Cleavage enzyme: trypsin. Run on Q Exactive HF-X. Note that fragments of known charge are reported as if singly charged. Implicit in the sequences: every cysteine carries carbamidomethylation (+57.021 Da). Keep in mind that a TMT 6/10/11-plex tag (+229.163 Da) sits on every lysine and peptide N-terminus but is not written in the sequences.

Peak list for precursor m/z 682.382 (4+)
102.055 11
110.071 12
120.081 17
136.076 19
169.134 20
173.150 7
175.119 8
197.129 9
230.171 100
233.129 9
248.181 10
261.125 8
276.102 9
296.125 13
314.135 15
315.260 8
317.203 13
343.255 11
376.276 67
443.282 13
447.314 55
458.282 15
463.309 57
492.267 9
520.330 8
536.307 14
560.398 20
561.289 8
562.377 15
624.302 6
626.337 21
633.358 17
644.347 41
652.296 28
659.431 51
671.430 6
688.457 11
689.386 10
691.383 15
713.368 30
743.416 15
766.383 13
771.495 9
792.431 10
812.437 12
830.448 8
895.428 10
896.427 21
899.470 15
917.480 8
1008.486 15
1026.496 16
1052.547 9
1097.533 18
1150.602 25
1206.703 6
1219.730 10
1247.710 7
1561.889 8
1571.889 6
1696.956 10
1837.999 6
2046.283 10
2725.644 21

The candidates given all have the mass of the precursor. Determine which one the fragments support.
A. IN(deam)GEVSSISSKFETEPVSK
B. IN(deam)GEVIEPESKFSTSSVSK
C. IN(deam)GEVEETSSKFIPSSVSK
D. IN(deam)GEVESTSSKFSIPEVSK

Candidate A. Matches among the b and y ions: 13 for A, 8 for B, 7 for C and 7 for D.

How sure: firm
Fragment matches: 230.171 is whole tag | 376.276 is y1 | 463.309 is y2 | 659.431 is y4 | 644.347 is b4 | 626.337 is b4-H2O | 120.081 is F immonium | 743.416 is b5 | 458.282 is b2 | 899.470 is b7-H2O | 562.377 is y3 | 812.437 is b6-H2O | 343.255 is b1 | 102.055 is E immonium | 1696.956 is y11 | 917.480 is b7 | 1561.889 is b11 | 830.448 is b6 | 315.260 is a1 | 1837.999 is b13